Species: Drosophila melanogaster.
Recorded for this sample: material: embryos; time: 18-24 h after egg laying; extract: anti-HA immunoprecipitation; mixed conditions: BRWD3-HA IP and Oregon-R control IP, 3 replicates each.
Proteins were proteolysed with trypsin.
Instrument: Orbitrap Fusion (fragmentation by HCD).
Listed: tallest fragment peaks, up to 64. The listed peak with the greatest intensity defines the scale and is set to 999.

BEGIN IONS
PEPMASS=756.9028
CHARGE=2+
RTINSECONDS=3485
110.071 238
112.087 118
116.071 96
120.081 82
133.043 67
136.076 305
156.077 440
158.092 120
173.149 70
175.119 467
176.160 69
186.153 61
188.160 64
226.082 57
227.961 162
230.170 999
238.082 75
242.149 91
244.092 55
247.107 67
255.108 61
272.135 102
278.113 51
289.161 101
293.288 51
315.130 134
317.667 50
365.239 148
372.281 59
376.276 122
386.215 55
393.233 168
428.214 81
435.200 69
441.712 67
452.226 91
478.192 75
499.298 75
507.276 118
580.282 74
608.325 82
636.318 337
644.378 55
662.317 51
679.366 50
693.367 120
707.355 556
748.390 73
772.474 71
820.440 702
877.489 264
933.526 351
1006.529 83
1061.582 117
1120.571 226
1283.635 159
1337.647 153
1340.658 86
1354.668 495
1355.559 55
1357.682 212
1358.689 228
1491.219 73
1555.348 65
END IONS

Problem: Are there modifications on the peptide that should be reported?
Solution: Yes, the peptide carries a TMT 6/10/11-plex tag on the N-terminus.

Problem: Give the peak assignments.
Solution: 175.119: y1; 289.161: y2; 452.226: y3; 580.282: y4; 693.367: y5; 877.489: y7; 1006.529: y8; 1120.571: y9; 393.233: b1; 507.276: b2; 636.318: b3; 707.355: b4; 820.440: b5; 933.526: b6; 1061.582: b7; 158.092: y1-NH3; 272.135: y2-NH3; 435.200: y3-NH3; 365.239: a1; 608.325: a3; 748.390: parent-NH3++; 226.082: internal NE-H2O; 242.149: internal LQ; 244.092: internal NE; 278.113: internal YN; 315.130: internal NEA; 428.214: internal NEAL; 112.087: imm(R-NH3); 136.076: imm(Y); 230.170: whole tag

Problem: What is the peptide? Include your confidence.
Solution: [TMT6plex]-YNEALLQYNR (high)